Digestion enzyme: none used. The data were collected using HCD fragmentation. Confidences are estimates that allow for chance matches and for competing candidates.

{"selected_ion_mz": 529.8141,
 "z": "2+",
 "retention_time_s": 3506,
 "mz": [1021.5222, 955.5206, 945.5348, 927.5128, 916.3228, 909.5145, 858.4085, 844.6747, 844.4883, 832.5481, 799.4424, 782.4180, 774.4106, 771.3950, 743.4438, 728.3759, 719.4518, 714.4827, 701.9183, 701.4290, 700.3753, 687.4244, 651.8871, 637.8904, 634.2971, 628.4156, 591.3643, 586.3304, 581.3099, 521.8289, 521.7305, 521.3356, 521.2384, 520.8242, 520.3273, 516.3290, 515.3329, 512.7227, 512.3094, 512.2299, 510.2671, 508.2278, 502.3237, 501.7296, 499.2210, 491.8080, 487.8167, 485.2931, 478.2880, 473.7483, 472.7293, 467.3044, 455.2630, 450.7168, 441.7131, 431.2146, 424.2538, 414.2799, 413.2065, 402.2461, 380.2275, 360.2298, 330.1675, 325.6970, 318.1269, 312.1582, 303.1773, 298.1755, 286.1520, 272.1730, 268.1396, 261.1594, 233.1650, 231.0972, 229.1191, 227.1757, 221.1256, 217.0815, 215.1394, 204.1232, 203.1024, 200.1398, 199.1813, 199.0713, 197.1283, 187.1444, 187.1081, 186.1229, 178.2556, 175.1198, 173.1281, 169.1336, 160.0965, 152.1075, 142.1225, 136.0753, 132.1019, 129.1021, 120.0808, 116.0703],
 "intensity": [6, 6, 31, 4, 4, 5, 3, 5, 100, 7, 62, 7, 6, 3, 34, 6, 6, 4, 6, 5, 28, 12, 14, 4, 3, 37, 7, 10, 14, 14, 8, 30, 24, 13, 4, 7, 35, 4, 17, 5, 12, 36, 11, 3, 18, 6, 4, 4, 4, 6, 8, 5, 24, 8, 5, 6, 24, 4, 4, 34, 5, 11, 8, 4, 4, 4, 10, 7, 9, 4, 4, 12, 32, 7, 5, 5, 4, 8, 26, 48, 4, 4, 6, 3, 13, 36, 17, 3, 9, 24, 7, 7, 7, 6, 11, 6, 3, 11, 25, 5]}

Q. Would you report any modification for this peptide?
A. No modifications to list.

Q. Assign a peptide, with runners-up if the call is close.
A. LTTDLIVQR
Estimated probability: 0.99

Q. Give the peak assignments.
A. 175.12 y(1); 187.14 a(2); 197.13 b(2)-H2O; 215.14 b(2); 286.15 y(2)-NH3; 298.18 b(3)-H2O; 303.18 y(2); 312.16 internal TDL-H2O; 330.17 internal TDL; 402.25 y(3); 413.21 b(4)-H2O; 431.21 b(4); 515.33 y(4); 628.42 y(5); 743.44 y(6); 844.49 y(7); 945.53 y(8)
Apparently also in the isolation window: FIVNTNVPR, charge 2, m/z 530.30; its peaks: 261.16 b(2); 272.17 y(2); 360.23 b(3); 586.33 y(5); 700.38 y(6); 799.44 y(7)